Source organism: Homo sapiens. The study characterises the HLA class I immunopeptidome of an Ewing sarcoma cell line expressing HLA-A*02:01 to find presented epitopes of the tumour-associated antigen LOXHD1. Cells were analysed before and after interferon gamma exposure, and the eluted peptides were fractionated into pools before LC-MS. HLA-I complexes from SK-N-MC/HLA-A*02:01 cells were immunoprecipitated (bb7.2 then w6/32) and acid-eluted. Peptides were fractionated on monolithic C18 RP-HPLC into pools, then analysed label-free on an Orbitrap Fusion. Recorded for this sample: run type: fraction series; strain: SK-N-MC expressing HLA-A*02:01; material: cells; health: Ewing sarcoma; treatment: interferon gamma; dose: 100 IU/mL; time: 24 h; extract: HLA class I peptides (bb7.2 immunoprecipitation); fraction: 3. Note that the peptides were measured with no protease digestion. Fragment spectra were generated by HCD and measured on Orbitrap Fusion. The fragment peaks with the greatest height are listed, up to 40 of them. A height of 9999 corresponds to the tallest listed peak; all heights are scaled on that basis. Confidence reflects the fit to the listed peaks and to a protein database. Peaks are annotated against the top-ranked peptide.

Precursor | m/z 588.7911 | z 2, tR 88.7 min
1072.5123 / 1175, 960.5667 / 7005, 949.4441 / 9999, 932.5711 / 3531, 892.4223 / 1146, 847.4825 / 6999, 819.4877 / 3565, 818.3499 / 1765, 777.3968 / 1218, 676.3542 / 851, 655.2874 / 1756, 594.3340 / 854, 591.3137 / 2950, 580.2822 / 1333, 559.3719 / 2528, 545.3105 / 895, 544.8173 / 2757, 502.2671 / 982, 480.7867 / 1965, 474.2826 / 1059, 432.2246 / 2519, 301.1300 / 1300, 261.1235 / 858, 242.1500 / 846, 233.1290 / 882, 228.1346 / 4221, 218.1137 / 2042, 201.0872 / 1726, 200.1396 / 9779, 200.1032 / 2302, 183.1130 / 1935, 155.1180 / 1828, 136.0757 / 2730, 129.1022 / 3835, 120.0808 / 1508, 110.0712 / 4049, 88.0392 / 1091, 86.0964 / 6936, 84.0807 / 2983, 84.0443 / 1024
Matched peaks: [(432.2246, "y3"), (545.3105, "y4"), (676.3542, "y5"), (777.3968, "y6"), (892.4223, "y7"), (949.4441, "y8"), (228.1346, "b2"), (200.1396, "a2"), (580.2822, "prec-NH3(2+)"), (301.1300, "int HY"), (86.0964, "imm L/I"), (88.0392, "imm D"), (110.0712, "imm H"), (136.0757, "imm Y")]
Candidate: NLGDTMLHYL
Confidence: 99%
Other candidates: none
Elemental formula: C52H81N13O16S
Explained intensity: 44%
Bond coverage: 6 of 9
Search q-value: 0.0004
Protein match: Synaptojanin-1 (SYNJ1, O43426)
Residues: 69-78
Observed mass: 1175.568 Da
Residues whose order the peaks leave open: N1-L2, H8-L10